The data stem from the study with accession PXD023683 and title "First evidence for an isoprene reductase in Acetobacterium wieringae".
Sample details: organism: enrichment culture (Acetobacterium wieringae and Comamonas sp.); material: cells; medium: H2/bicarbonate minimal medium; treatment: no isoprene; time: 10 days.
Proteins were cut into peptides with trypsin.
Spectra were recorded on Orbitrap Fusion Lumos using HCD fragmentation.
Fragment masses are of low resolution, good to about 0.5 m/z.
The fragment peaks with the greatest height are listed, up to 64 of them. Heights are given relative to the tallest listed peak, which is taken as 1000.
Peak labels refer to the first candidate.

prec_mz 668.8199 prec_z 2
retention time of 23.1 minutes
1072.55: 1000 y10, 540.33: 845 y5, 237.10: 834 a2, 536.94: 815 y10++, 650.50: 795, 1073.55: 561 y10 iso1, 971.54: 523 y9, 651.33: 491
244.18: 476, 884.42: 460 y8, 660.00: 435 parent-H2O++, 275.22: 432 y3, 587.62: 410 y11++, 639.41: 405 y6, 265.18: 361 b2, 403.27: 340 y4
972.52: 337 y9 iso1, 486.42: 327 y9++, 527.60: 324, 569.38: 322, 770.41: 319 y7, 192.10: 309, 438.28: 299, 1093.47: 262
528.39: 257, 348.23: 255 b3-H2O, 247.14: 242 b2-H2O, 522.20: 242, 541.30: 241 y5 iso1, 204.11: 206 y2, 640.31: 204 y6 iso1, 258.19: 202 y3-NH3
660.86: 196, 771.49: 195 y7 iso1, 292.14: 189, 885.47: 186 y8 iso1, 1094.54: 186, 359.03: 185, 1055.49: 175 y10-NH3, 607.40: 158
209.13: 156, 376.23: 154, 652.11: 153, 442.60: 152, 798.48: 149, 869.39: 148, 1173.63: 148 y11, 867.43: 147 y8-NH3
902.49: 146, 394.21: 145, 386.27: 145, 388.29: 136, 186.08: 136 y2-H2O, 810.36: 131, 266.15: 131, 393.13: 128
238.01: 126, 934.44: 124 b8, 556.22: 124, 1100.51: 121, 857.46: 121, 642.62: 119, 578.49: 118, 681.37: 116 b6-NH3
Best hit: YTTSNMVHQAGK (prob. 99%)
Modified residues: none; Molecular formula: C56H89N17O19S; Monoisotopic mass: 1335.6241 Da; Mass error: +0.8 ppm; Share of listed intensity explained: 60%; Cleavages seen: 10 of 11; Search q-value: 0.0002; Observed mass: 1335.625 Da; Residues whose order the peaks leave open: G11-K12